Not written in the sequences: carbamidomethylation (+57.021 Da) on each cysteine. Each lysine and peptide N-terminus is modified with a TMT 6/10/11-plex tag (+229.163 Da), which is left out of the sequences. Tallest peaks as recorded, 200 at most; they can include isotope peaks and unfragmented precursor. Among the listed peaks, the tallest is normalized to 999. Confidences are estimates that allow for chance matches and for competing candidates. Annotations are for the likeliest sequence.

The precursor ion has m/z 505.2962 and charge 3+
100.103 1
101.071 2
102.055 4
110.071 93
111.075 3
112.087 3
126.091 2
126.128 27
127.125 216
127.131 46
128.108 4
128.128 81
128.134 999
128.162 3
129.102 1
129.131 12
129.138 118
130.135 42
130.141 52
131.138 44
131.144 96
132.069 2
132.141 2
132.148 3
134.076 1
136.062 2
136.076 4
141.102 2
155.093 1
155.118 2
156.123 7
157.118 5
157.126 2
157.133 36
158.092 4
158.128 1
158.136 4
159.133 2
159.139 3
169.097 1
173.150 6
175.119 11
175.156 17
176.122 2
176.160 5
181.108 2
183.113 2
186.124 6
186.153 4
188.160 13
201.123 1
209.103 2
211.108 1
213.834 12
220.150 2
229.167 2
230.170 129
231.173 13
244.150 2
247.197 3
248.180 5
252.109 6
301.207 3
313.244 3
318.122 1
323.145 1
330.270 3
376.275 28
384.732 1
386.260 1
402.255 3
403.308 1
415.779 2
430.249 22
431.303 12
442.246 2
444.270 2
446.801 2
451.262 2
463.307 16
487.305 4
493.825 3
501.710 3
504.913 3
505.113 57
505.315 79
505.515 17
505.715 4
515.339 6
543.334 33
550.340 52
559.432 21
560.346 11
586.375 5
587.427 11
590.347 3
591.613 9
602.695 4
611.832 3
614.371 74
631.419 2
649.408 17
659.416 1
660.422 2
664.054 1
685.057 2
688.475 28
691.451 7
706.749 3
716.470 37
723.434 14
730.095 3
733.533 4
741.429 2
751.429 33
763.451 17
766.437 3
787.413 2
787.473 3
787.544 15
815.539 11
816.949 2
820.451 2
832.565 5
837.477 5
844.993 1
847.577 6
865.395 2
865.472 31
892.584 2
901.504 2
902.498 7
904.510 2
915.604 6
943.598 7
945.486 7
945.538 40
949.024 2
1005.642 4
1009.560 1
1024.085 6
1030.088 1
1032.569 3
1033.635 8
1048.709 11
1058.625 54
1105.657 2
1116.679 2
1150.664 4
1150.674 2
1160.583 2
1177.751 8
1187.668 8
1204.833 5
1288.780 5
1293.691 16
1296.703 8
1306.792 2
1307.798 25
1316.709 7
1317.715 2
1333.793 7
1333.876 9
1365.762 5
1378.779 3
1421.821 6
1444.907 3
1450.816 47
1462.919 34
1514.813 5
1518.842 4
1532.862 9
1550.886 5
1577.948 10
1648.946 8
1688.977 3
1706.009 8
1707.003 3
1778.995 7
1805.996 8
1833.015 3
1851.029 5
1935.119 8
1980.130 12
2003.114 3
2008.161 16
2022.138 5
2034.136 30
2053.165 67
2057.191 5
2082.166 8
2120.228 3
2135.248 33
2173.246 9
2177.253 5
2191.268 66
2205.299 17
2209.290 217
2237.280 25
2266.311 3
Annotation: reporter ion = 128.134; reporter ion = 127.125; intact tag = 230.170; reporter ion = 129.138; reporter ion = 131.144; H immonium = 110.071; reporter ion = 128.128; b4 = 614.371; y3 = 550.340; reporter ion = 130.141; reporter ion = 127.131; reporter ion = 131.138; reporter ion = 130.135; b3 = 543.334; b5 = 751.429; b6 = 865.472; y1 = 376.275; reporter ion = 126.128; b2 = 430.249; y5 = 763.451; y4 = 649.408; y2 = 463.307; a5 = 723.434; intact tag iso1 = 231.173; reporter ion = 129.131; a3 = 515.339; a6 = 837.477; a4 = 586.375; E immonium = 102.055; b1 = 301.207; reporter ion iso1 = 132.148; H immonium iso1 = 111.075; a2 = 402.255; reporter ion iso1 = 132.141; y6-NH3++ = 442.246; internal AHN = 323.145
Match: AEIAHNVSSK
Confidence in the match: 0.99
Matched intensity: 60%
Cleavages seen: 9 of 9
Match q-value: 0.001
Source protein: Large ribosomal subunit protein eL32 (RPL32, P62910)
Location: 97-106
Species: Homo sapiens
Specificity: one end was not made by the enzyme
Residues whose order the peaks leave open: none

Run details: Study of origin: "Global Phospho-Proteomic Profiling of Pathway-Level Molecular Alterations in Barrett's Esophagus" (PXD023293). Sample origin: Homo sapiens. The digest was prepared with trypsin. The peptides were measured on Q Exactive HF-X. Note that fragments of known charge are reported as if singly charged.